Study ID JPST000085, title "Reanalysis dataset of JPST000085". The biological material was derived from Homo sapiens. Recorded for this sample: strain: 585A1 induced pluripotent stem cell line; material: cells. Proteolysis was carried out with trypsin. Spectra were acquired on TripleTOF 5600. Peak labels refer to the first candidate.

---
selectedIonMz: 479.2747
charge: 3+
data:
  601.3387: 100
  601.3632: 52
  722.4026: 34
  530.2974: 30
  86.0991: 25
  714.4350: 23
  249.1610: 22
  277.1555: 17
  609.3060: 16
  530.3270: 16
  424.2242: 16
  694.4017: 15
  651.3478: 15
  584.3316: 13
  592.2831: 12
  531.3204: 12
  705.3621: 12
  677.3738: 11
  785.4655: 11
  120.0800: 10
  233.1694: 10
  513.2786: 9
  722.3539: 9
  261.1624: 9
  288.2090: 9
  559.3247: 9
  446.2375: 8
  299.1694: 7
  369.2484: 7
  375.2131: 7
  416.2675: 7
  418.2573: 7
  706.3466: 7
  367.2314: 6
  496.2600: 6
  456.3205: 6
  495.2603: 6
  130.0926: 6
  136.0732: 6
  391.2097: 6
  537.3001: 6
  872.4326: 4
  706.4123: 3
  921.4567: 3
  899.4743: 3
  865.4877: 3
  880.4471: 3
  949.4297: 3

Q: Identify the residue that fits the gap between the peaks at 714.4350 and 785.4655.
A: The difference is 71.0305, which corresponds to alanine (A), residue mass 71.0371.

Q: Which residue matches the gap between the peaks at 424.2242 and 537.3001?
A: The distance between the peaks is 113.0759, which fits the residue mass of leucine or isoleucine (L/I), 113.0841.

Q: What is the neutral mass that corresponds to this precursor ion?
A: 1434.802 Da, which is the difference m/z − 1.00728 multiplied by 3.

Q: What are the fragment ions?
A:
y3 416.27
y4 530.30
y5 601.34
y6 714.44
y7 785.47
b2 277.16
b3 424.22
b4 537.30
b5 651.35
y4-NH3 513.28
b6-NH3 705.36
a2 249.16
LF internal 261.16
LNA internal 299.17
FLNA internal 446.24
imm L/I 86.10
imm F 120.08
imm Y 136.07

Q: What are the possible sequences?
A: YLFLNAIANQLR [0.99]